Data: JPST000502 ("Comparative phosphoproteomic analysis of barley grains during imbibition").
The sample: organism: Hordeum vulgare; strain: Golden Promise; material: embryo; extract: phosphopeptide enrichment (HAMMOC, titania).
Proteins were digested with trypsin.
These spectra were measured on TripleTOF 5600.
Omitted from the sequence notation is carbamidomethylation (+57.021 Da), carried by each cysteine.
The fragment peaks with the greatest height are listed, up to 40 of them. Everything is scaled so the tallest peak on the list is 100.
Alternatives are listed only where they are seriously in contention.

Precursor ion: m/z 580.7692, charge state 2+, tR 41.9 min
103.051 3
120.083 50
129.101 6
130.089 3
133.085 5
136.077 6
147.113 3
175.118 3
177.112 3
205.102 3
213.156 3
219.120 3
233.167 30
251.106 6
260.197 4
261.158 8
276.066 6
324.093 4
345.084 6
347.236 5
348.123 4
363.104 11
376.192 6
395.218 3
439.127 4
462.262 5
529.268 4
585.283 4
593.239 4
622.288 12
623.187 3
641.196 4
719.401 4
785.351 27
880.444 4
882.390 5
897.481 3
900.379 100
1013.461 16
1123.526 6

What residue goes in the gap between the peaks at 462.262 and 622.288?
A difference of 160.026 is observed; it matches cysteine (C) with carbamidomethylation, residue mass 160.031.

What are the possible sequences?
FLDYCDSLK
How sure: 99%

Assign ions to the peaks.
900.379 -> y7, 120.083 -> imm F, 233.167 -> a2, 785.351 -> y6, 1013.461 -> y8, 622.288 -> y5, 261.158 -> b2, 136.077 -> imm Y, 276.066 -> int(CD), 376.192 -> b3, 462.262 -> y4, 260.197 -> y2, 439.127 -> int(DYC), 147.113 -> y1, 130.089 -> y1-NH3

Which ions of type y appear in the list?
y1, y2, y4, y5, y6, y7 and y8.

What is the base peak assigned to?
The annotation at m/z 900.379 is y7, which stands for the last 7 residues (DYCDSLK), charge 1+.

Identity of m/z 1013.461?
The peak at m/z 1013.461 is assigned to y8, which represents the last 8 residues (LDYCDSLK), charge 1+.

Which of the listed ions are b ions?
b2 and b3.